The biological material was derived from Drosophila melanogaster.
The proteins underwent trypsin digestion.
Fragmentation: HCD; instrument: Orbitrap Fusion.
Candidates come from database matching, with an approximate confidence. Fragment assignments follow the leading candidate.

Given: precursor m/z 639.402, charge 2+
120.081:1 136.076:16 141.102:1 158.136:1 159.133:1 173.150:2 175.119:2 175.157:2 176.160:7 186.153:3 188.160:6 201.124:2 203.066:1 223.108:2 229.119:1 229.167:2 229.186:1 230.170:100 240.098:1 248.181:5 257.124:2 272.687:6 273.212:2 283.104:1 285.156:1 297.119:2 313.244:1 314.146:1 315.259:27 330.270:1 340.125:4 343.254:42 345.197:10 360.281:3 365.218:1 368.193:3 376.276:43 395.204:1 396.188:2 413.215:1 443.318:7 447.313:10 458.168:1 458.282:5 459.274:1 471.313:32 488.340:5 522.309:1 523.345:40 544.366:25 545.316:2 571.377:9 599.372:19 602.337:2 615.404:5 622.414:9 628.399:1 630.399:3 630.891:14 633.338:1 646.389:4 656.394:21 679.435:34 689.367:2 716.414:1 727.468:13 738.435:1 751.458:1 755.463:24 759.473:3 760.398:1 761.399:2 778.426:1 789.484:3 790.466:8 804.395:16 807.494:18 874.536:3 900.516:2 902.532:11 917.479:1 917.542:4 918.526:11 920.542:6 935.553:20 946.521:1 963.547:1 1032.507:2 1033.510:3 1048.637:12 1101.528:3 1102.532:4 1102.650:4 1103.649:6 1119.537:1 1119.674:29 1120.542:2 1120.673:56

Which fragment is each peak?
376.28 -> y1 | 523.35 -> y2 | 622.41 -> y3 | 679.44 -> y4 | 807.49 -> y5 | 935.55 -> y6 | 343.25 -> b1 | 471.31 -> b2 | 599.37 -> b3 | 656.39 -> b4 | 755.46 -> b5 | 902.53 -> b6 | 790.47 -> y5-NH3 | 918.53 -> y6-NH3 | 738.44 -> b5-NH3 | 315.26 -> a1 | 443.32 -> a2 | 571.38 -> a3 | 628.40 -> a4 | 727.47 -> a5 | 874.54 -> a6 | 630.40 -> p-H2O++ | 630.89 -> p-NH3++ | 257.12 -> internal-QQ | 285.16 -> internal-QGV | 314.15 -> internal-QQG | 413.22 -> internal-QQGV | 120.08 -> immonium F | 230.17 -> intact tag

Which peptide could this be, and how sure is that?
[+229.1629]-LQQGVFK[+229.1629] (confidence 99%)

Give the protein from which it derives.
Chitinase-like protein Idgf5 (Idgf5, Q8T0R7), residues 169 to 175; number of other genes with the same peptide: 1.

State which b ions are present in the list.
b1, b2, b3, b4, b5 and b6.

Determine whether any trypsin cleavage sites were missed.
There are none.

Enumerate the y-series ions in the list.
y1, y2, y3, y4, y5 and y6.